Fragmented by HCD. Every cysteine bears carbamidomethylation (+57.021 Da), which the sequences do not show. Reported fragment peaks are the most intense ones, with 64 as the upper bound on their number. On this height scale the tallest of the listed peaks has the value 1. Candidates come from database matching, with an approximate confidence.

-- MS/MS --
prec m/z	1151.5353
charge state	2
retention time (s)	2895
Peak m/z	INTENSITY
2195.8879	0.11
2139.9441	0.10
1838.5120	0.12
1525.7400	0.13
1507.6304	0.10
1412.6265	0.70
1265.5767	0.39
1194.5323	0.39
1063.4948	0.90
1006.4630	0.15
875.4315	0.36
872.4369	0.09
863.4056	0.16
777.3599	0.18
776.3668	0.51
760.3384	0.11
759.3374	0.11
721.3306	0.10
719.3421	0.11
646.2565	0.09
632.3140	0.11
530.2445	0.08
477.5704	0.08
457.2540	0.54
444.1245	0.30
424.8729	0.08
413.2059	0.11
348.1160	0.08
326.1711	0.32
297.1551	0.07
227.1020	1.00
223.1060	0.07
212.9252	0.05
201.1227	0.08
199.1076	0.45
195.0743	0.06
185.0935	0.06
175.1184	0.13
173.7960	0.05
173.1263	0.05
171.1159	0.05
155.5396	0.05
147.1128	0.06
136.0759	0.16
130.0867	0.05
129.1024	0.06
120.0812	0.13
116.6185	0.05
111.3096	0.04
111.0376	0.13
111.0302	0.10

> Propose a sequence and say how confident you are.
PEVSYNSIFAMGMVGSGTNNAR
Chance of being right: 0.99

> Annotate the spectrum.
175.1184 → y1
632.3140 → y6
719.3421 → y7
776.3668 → y8
875.4315 → y9
1006.4630 → y10
1063.4948 → y11
1194.5323 → y12
1265.5767 → y13
1412.6265 → y14
1525.7400 → y15
227.1020 → b2
326.1711 → b3
413.2059 → b4
759.3374 → b7-18
199.1076 → a2
173.1263 → int SI-28
201.1227 → int SI
120.0812 → F immonium
136.0759 → Y immonium

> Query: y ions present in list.
y1, y6, y7, y8, y9, y10, y11, y12, y13, y14 and y15.